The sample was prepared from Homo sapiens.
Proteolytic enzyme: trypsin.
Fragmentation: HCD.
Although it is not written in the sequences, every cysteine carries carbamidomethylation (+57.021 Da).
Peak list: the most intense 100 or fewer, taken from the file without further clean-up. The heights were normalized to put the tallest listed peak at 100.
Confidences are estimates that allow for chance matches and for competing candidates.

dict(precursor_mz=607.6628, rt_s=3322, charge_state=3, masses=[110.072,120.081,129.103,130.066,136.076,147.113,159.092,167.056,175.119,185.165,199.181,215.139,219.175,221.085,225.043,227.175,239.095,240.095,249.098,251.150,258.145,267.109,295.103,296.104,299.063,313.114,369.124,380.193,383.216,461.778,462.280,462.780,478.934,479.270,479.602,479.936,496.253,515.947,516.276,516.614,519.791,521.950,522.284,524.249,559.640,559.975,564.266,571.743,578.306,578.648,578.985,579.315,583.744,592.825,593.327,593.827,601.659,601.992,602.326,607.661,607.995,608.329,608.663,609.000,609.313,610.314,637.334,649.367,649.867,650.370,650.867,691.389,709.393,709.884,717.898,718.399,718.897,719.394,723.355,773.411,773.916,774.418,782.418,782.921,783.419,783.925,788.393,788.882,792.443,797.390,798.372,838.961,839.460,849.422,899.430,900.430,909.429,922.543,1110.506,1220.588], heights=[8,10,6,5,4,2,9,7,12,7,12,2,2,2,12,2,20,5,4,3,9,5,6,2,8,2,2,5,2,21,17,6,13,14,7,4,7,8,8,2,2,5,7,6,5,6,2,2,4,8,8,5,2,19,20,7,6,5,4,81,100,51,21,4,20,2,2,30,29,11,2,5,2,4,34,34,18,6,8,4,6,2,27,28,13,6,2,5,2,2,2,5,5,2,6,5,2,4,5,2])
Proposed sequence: SGIEHLFN[+0.9840]LTLTYRR
How sure: 0.99
Modifications: deamidation on N8
Formula: C82H129N23O24
Calculated mass: 1819.9581 Da
Error: +4.7 ppm
From protein: 4-galactosyl-N-acetylglucosaminide 3-alpha-L-fucosyltransferase 9 (FUT9, Q9Y231)
Organism: Homo sapiens
Observed mass: 1819.967 Da
Matched peaks: 175.119 = y1 | 922.543 = y7 | 461.778 = y7++ | 592.825 = y9++ | 649.367 = y10++ | 717.898 = y11++ | 782.418 = y12++ | 521.950 = y12+++ | 838.961 = y13++ | 559.640 = y13+++ | 578.648 = y14+++ | 258.145 = b3 | 524.249 = b5 | 637.334 = b6 | 899.430 = b8 | 578.306 = y4-NH3 | 691.389 = y5-NH3 | 792.443 = y6-NH3 | 709.393 = y11-NH3++ | 773.411 = y12-H2O++ | 773.916 = y12-NH3++ | 496.253 = a5 | 601.659 = parent-H2O+++ | 607.661 = parent+++ | 380.193 = internal IEH | 110.072 = immonium H | 120.081 = immonium F | 136.076 = immonium Y | 462.280 = y7++ isotope | 462.780 = y7++ 2nd isotope | 522.284 = y12+++ isotope | 559.975 = y13+++ isotope | 578.985 = y14+++ isotope | 579.315 = y14+++ 2nd isotope | 593.327 = y9++ isotope | 593.827 = y9++ 2nd isotope | 601.992 = parent-H2O+++ isotope | 602.326 = parent-H2O+++ 2nd isotope | 607.995 = parent+++ isotope | 608.329 = parent+++ 2nd isotope | 608.663 = parent+++ 3rd isotope | 649.867 = y10++ isotope | 650.370 = y10++ 2nd isotope | 650.867 = y10++ 3rd isotope | 718.399 = y11++ isotope | 718.897 = y11++ 2nd isotope | 719.394 = y11++ 3rd isotope | 774.418 = y12-NH3++ isotope | 782.921 = y12++ isotope | 783.419 = y12++ 2nd isotope | 783.925 = y12++ 3rd isotope | 839.460 = y13++ isotope | 900.430 = b8 isotope